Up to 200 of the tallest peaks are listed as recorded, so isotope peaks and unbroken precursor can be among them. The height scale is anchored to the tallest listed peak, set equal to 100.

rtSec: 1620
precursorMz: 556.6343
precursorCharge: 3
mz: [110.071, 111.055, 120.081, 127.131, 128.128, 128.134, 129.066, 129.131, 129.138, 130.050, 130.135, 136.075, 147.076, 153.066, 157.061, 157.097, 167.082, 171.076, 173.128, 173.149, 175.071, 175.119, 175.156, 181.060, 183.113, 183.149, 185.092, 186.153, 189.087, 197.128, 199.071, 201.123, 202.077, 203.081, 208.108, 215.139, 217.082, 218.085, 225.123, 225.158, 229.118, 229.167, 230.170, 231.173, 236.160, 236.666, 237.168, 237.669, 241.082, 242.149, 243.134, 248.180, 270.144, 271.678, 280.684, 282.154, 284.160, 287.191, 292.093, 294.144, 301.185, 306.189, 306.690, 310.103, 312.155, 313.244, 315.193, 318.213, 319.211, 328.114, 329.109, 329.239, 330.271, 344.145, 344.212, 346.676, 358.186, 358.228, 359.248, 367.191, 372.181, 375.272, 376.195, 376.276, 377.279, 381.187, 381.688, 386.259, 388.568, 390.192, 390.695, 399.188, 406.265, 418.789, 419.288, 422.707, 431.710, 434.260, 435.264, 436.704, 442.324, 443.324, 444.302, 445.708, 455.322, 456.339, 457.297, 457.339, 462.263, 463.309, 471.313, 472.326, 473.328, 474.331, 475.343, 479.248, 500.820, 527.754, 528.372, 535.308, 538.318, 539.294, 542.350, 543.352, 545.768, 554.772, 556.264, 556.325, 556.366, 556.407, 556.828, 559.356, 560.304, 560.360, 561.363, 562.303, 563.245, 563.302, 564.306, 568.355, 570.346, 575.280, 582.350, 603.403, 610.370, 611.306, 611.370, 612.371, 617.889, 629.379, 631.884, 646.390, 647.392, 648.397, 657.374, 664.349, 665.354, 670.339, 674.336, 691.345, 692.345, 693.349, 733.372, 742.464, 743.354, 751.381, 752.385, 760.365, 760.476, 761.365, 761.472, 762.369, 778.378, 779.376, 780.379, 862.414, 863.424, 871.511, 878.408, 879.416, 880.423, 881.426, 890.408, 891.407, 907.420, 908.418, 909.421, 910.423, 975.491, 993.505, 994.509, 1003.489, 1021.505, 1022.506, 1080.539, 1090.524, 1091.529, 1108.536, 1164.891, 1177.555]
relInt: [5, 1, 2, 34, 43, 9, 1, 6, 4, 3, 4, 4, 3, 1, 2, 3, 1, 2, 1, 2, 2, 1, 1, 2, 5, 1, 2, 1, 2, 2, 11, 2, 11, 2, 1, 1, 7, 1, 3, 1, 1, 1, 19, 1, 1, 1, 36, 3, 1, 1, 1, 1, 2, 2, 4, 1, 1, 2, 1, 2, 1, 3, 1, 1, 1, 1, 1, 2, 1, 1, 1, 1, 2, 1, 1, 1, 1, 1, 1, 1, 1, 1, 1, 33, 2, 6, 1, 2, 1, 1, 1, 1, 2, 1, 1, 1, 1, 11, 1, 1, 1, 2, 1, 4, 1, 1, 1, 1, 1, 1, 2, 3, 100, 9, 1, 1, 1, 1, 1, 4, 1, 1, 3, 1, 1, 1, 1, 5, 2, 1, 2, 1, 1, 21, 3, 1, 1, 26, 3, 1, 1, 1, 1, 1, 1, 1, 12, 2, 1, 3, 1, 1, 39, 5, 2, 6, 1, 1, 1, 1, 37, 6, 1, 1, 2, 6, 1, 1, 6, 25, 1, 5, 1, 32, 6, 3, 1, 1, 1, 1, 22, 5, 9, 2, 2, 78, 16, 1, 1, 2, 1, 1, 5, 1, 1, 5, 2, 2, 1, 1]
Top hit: (+229.16)-GFEESELSSPK(+229.16) 0.99
Modifications: a TMT 6/10/11-plex tag on the N-terminus and a TMT 6/10/11-plex tag on K11
Formula: C68[13C]8H120N14[15N]2O25
Calculated mass: 1666.8820 Da
Error: -0.5 ppm
Share of listed intensity explained: 82%
Cleavages seen: 10 of 10
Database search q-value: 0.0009
From protein: Type 1 glutamine amidotransferase (EU348_09865, A0A411DM82)
Residues: 12-22
Neutral mass: 1666.881 Da
Assigned peaks:
* 120.08 = imm F
* 127.13 = reporter
* 128.13 = reporter
* 128.13 = reporter
* 129.13 = reporter
* 129.14 = reporter
* 130.14 = reporter
* 147.08 = internal SS-CO
* 157.06 = internal SS-H2O
* 157.10 = internal SP-CO
* 167.08 = internal SP-H2O
* 173.13 = internal LS-CO
* 175.07 = internal SS
* 183.11 = internal LS-H2O
* 185.09 = internal SP
* 189.09 = internal ES-CO
* 199.07 = internal ES-H2O
* 201.12 = internal LS
* 215.14 = internal EL-CO
* 217.08 = internal ES
* 218.09 = internal ES isotope
* 225.12 = internal EL-H2O
* 230.17 = tag ion
* 231.17 = tag ion isotope
* 237.17 = y2++
* 237.67 = y2++ isotope
* 243.13 = internal EL
* 271.68 = y3-H2O++
* 280.68 = y3++
* 287.19 = b1
* 315.19 = y4-H2O++
* 359.25 = y1-NH3
* 376.28 = y1
* 377.28 = y1 isotope
* 406.27 = a2
* 434.26 = b2
* 435.26 = b2 isotope
* 473.33 = y2
* 474.33 = y2 isotope
* 535.31 = a3
* 542.35 = y3-H2O
* 543.35 = y3-H2O isotope
* 560.36 = y3
* 561.36 = y3 isotope
* 563.30 = b3
* 564.31 = b3 isotope
* 629.38 = y4-H2O
* 647.39 = y4
* 648.40 = y4 isotope
* 664.35 = a4
* 665.35 = a4 isotope
* 674.34 = b4-H2O
* 692.35 = b4
* 693.35 = b4 isotope
* 742.46 = y5-H2O
* 751.38 = a5
* 752.39 = a5 isotope
* 760.48 = y5
* 761.37 = b5-H2O
* 762.37 = b5-H2O isotope
* 779.38 = b5
* 780.38 = b5 isotope
* 871.51 = y6-H2O
* 880.42 = a6
* 881.43 = a6 isotope
* 890.41 = b6-H2O
* 891.41 = b6-H2O isotope
* 908.42 = b6
* 909.42 = b6 isotope
* 910.42 = b6 2nd isotope
* 993.51 = a7
* 994.51 = a7 isotope
* 1003.49 = b7-H2O
* 1021.51 = b7
* 1022.51 = b7 isotope
* 1080.54 = a8
* 1090.52 = b8-H2O
* 1091.53 = b8-H2O isotope
* 1108.54 = b8
* 1177.56 = b9-H2O

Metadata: Sample origin: Chryseobacterium sp. P567. Peptides were produced with trypsin as the protease. Precursors were fragmented using HCD; instrument: Orbitrap Exploris 480.